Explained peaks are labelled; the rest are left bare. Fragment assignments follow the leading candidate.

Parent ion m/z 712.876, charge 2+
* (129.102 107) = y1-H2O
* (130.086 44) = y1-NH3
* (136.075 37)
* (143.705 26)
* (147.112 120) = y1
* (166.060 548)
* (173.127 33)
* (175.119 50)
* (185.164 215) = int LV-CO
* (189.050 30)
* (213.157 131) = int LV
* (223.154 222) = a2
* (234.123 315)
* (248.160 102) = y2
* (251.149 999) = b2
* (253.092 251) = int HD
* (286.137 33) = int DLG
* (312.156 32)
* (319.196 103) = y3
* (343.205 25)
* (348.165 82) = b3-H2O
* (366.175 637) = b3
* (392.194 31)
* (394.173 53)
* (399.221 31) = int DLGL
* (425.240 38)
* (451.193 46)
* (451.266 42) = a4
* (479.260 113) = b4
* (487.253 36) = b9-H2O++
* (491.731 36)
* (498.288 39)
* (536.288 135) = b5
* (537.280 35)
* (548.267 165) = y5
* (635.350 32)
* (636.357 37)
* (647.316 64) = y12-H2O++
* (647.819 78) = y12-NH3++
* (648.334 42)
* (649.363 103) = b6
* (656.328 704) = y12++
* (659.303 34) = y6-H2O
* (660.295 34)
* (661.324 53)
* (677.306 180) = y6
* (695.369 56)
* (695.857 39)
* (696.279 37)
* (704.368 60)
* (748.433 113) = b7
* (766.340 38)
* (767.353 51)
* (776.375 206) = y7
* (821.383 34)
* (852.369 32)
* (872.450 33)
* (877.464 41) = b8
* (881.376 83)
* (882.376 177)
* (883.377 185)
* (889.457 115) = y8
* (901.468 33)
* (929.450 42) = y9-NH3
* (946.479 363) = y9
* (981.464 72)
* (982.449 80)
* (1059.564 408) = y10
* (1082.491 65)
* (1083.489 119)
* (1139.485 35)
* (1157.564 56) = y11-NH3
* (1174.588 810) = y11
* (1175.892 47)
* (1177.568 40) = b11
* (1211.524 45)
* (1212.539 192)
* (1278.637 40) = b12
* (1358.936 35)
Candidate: IHDLGLVENDATK
Conf.: secure, 99%
Competing matches: none found
Calculated monoisotopic mass: 1423.7307 Da
Backbone bonds with an ion: 11 of 12
From protein: Elongation factor-like 1 (CELE_K10C3.5, O17944)
Position in protein: 278-290
Neutral mass: 1423.737 Da
Stretches of unproven order: N9-D10

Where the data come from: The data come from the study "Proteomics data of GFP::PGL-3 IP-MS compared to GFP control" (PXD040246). Sample from Caenorhabditis elegans. Sample conditions: material: embryos; treatment: heat stress (26 °C); extract: GFP-Trap immunoprecipitation. The protease used was trypsin. Acquisition: HCD on Orbitrap Exploris 480.